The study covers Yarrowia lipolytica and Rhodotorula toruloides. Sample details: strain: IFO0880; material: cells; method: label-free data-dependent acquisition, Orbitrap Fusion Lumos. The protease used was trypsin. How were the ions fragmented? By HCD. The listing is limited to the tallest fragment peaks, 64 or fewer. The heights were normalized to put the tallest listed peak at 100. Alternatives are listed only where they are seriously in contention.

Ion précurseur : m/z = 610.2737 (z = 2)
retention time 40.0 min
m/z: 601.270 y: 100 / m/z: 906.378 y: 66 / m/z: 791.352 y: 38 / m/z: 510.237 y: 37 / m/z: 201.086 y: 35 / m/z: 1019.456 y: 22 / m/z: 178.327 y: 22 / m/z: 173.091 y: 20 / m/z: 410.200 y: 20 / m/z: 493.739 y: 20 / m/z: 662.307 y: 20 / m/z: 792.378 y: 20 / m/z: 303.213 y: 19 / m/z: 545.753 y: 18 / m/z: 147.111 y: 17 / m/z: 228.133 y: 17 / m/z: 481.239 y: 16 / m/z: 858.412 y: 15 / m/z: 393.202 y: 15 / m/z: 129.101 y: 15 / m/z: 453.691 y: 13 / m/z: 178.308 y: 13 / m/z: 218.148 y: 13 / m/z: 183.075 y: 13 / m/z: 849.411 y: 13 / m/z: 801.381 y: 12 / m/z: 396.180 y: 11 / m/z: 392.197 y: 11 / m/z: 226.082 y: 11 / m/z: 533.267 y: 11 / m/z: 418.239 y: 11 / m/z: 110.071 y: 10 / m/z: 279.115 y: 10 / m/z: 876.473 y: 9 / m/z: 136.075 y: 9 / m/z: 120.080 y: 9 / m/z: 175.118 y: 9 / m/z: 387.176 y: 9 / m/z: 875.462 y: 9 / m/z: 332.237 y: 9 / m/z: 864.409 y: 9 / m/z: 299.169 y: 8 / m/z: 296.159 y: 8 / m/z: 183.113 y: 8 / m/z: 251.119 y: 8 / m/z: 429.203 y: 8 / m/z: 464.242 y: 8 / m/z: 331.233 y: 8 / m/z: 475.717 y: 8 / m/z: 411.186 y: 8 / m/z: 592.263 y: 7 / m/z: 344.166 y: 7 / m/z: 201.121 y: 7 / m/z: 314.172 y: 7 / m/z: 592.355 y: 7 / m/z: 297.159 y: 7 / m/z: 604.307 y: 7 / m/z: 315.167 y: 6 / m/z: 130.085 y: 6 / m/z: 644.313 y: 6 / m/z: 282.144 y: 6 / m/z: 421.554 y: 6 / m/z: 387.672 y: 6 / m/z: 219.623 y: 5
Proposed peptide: EALDEEDDRK
Conf.: 99%
Modified residues: none | Formula: C48H78N14O23 | Calculated mass: 1218.5364 Da | Mass error: -2.9 ppm | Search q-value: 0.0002 | Observed mass: 1218.533 Da | Termini: one end was not made by the enzyme | Residues the ladder does not order: none
Peak annotations: {"p-H2O++": 601.27, "y(7)": 906.38, "y(6)": 791.35, "y(8)++": 510.24, "b(2)": 201.09, "y(8)": 1019.46, "a(2)": 173.09, "y(5)": 662.31, "y(2)": 303.21, "y(9)++": 545.75, "y(1)": 147.11, "y(1)-H2O": 129.10, "y(7)++": 453.69, "b(2)-H2O": 183.08, "y(6)++": 396.18, "y(4)": 533.27, "y(3)": 418.24, "y(6)-H2O++": 387.18, "b(3)-H2O": 296.16, "b(4)": 429.20, "b(4)-H2O": 411.19, "b(3)": 314.17, "y(1)-NH3": 130.09, "y(6)-NH3++": 387.67}